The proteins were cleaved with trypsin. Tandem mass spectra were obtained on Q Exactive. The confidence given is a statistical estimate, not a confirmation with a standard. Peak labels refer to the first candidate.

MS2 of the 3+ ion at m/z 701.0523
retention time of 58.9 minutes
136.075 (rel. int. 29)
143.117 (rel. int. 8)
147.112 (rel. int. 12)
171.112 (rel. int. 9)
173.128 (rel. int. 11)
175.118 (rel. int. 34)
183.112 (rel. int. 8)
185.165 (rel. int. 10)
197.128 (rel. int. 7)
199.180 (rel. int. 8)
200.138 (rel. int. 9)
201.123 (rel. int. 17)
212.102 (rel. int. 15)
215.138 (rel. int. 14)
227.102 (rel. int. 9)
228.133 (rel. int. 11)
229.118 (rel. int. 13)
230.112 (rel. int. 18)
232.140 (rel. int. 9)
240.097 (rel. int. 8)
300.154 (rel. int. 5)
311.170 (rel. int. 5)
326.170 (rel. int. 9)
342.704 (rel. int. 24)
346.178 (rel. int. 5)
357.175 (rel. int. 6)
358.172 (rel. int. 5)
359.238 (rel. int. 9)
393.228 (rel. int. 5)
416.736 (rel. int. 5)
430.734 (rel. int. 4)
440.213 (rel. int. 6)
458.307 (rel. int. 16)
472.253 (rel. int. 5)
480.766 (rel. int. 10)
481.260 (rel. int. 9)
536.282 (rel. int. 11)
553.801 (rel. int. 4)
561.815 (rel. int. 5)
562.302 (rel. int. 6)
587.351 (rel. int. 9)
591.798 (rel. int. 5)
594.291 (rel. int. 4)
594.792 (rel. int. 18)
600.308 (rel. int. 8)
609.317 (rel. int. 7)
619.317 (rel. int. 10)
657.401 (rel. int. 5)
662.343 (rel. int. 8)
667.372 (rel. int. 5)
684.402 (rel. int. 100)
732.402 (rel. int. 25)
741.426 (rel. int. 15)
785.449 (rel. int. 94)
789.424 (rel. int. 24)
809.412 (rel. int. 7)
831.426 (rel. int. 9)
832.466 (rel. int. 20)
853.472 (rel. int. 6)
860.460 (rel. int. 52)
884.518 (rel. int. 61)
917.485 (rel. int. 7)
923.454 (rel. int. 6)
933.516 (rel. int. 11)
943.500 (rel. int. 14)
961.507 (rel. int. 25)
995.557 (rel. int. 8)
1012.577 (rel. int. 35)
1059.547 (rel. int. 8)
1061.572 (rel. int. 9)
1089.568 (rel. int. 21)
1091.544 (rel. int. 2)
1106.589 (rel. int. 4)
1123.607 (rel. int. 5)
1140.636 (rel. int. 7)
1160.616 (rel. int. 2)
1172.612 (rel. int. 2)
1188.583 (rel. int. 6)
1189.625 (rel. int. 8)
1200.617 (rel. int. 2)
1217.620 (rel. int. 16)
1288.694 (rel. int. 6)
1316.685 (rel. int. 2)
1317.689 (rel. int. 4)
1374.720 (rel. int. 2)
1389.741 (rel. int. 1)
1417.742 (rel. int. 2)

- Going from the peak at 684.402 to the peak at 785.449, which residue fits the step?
  The residue matching the gap of 101.047 is threonine (T), residue mass 101.048.

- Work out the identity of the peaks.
  175.118	y1 +R
359.238	y3 +LA
458.307	y4 +V
587.351	y5 +E
684.402	y6 +P
342.704	y6++
785.449	y7 +T
393.228	y7++
884.518	y8 +V
1012.577	y9 +Q
1140.636	y10 +Q
562.302	b4
619.317	b5 +G
732.402	b6 +L
789.424	b7 +G
860.460	b8 +A
430.734	b8++
961.507	b9 +T
481.260	b9++
1089.568	b10 +Q
1217.620	b11 +Q
609.317	b11++
1316.685	b12 +V
1417.742	b13 +T
667.372	y6-NH3
995.557	y9-NH3
1123.607	y10-NH3
561.815	y10-H2O++
943.500	b9-H2O
472.253	b9-H2O++
536.282	b10-H2O++
600.308	b11-H2O++
832.466	a8
933.516	a9
1061.572	a10
1189.625	a11
1288.694	a12
1389.741	a13
143.117	int. GL-CO
171.112	int. GL
173.128	int. VT-CO
183.112	int. VT-H2O
200.138	int. QV-CO
201.123	int. VT
212.102	int. TQ-H2O
227.102	int. PE
228.133	int. QV
229.118	int. EV
230.112	int. TQ
326.170	int. PEV
358.172	int. TQQ
136.075	immonium Y

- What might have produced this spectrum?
  LREYGLGATQQVTPEVLAR [near certain, 99%]

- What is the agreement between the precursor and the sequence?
  The calculated m/z equals 701.0515; accordingly, the error equals +1.1 ppm.

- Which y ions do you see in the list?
  y1, y3, y4, y5, y6, y7, y8, y9 and y10.

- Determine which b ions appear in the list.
  b4, b5, b6, b7, b8, b9, b10, b11, b12 and b13.